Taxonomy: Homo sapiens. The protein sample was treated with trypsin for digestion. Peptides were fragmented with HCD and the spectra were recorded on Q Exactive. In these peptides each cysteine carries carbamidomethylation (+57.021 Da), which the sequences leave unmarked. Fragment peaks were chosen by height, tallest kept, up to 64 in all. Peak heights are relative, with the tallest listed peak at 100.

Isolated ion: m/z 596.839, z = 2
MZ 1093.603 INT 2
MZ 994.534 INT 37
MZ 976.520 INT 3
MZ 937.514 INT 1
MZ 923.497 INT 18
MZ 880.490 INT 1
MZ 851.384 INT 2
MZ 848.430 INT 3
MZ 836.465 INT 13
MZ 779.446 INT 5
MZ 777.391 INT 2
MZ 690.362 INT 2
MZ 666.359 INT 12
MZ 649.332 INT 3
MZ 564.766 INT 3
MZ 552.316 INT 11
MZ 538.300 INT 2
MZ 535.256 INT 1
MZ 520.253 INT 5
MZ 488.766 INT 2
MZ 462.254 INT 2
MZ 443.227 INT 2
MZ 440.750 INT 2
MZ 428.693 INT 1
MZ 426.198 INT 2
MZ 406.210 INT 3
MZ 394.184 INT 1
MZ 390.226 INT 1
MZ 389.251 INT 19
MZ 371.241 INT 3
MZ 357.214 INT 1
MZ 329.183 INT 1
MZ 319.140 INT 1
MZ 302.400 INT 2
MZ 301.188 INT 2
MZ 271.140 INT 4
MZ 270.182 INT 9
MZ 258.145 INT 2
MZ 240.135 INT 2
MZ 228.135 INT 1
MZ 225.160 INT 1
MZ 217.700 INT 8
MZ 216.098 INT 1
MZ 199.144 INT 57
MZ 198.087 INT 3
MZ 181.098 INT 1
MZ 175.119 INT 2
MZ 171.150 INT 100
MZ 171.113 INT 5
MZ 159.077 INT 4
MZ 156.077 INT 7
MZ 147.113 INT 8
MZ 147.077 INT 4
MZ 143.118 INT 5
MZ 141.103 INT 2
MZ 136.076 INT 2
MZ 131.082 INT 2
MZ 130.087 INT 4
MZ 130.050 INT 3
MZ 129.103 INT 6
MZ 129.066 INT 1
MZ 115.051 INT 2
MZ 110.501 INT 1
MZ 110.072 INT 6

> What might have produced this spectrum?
{"VVASGLNYK(gg)K": 0.99}

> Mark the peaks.
129.103: y1-18
130.087: y1-17
131.082: int. AS-28
136.076: imm(Y)
143.118: int. VA-28
147.113: y1
159.077: int. AS
171.113: int. VA
171.150: a2
198.087: int. ASG-18
199.144: b2
216.098: int. ASG
228.135: int. LN
240.135: int. VAS-18
258.145: int. VAS
270.182: b3
329.183: int. ASGL
357.214: b4
371.241: y2-18
389.251: y2
390.226: y5^2
406.210: int. YK(gg)
462.254: y7^2
488.766: y8-18^2
520.253: int. NYK(gg)
538.300: y9-18^2
552.316: y3
649.332: y4-17
666.359: y4
779.446: y5
836.465: y6
923.497: y7
976.520: y8-18
994.534: y8
1093.603: y9

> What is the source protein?
NBAS subunit of NRZ tethering complex (NBAS, A2RRP1), residues 1793 to 1802.